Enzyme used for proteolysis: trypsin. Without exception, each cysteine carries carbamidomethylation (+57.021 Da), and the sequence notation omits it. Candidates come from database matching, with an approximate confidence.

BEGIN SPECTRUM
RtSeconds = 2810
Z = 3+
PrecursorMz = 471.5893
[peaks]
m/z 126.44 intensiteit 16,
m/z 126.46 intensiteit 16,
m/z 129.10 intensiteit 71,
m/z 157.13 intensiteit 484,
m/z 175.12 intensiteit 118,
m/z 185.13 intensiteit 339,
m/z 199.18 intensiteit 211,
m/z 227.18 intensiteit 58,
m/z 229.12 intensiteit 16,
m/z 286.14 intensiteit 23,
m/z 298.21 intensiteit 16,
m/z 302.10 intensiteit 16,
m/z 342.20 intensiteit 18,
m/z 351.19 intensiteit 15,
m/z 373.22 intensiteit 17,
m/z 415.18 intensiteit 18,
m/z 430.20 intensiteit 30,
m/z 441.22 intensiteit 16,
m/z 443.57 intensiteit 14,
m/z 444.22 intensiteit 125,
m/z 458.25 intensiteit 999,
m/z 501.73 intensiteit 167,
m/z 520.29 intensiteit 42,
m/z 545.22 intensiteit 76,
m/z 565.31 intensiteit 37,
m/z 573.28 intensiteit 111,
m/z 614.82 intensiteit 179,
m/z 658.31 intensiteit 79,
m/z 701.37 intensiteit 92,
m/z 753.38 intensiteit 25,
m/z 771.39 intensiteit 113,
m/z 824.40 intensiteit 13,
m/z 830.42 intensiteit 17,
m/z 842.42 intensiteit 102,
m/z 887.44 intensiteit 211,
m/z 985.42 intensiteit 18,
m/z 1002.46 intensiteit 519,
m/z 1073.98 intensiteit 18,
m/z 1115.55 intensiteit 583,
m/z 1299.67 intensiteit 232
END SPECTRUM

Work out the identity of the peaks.
157.13 (a2), 175.12 (y1), 185.13 (b2), 199.18 (internal II-CO), 227.18 (internal II), 229.12 (internal ID), 286.14 (internal IDG), 298.21 (b3), 342.20 (internal IID), 351.19 (y5++), 415.18 (internal IDGE), 441.22 (y3-NH3), 444.22 (y7++), 458.25 (y3), 501.73 (y8++), 573.28 (y4), 614.82 (y10++), 701.37 (y5), 830.42 (y6), 887.44 (y7), 1002.46 (y8), 1115.55 (y9), 1299.67 (y11)

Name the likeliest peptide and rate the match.
  LAIIDGEKDPWR (confidence 99%)

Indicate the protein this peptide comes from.
Uncharacterized protein (SMACR_01511, A0A8S8ZJU7), residues 465 to 476.

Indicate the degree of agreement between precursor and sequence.
The mass error is +0.1 ppm, as the calculated m/z is 471.5893.

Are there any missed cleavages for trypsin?
1 missed, following K8.

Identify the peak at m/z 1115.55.
Identity of m/z 1115.55: y9 - the last 9 residues (IDGEKDPWR), charge 1+.